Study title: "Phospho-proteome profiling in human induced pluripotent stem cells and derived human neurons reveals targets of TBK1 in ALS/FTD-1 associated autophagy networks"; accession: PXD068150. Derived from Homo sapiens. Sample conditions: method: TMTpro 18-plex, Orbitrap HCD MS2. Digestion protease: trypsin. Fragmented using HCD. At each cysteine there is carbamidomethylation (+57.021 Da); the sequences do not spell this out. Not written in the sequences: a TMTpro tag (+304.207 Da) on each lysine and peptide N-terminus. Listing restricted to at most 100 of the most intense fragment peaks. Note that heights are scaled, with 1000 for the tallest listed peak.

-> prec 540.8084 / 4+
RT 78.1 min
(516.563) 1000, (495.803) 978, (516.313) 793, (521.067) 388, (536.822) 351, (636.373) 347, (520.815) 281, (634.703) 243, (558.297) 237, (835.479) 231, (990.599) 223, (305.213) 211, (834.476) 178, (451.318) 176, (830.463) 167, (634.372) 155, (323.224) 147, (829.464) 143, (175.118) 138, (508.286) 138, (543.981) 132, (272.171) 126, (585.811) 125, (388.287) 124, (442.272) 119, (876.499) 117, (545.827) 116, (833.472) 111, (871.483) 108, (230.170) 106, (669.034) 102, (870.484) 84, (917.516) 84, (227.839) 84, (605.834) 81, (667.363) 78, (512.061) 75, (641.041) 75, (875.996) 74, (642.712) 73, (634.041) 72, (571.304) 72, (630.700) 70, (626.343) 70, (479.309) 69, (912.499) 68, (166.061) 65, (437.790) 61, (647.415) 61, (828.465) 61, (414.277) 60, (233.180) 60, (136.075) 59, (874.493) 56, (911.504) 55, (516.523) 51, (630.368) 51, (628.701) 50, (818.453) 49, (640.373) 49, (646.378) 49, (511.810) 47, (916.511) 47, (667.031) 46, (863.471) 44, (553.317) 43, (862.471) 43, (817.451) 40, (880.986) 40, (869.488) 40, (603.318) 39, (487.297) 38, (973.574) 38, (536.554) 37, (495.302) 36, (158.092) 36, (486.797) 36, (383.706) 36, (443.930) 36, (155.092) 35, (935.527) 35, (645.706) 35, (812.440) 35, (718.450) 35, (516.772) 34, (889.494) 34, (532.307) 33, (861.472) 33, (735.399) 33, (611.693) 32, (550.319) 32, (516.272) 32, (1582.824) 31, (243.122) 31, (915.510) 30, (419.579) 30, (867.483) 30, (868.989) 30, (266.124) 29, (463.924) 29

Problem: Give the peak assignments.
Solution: 451.318 [y1 +K] | 990.599 [y7] | 495.803 [y7^2] | 553.317 [y8^2 +D] | 442.272 [b1 +H] | 437.790 [b2^2 +K] | 585.811 [b4^2 +T(ph)D] | 647.415 [y3-17] | 718.450 [y4-17] | 973.574 [y7-17] | 486.797 [y7-18^2] | 479.309 [b3-98^2] | 536.822 [b4-98^2] | 414.277 [a1] | 516.313 [p-98^4] | 536.554 [p-17^4] | 305.213 [tag ion] | 487.297 [y7-18^2 M+1] | 516.563 [p-98^4 M+1]

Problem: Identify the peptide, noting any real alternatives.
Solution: HKT(ph)DPSAAGRK - almost certain